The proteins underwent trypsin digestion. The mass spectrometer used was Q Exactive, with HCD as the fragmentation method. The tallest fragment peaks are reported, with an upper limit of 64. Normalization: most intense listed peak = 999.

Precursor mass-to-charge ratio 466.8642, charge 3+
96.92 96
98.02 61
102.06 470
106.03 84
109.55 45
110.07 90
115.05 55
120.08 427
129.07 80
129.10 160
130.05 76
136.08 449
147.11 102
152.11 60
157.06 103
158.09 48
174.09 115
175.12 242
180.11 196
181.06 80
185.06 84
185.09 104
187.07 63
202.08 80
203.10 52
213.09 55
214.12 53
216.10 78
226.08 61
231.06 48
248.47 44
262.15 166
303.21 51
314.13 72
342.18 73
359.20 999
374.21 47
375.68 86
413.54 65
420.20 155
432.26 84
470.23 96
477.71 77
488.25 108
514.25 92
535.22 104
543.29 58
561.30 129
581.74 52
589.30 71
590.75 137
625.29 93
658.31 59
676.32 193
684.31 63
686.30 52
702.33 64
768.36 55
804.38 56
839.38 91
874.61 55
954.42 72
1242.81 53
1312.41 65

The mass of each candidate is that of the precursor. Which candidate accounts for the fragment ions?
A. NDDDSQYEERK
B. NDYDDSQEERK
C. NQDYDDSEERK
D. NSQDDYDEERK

The peptide is NSQDDYDEERK (D).

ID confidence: 0.99
Peak labels:
102.06,imm E
136.08,imm Y
676.32,y5
129.10,y1-H2O
420.20,y6++
590.75,y9-NH3++
561.30,y4
174.09,a2
535.22,y8++
147.11,y1
839.38,y6
432.26,y3
185.06,b2-NH3
202.08,b2
477.71,y7++
954.42,y7
152.11,y2++
658.31,y5-H2O
543.29,y4-H2O
303.21,y2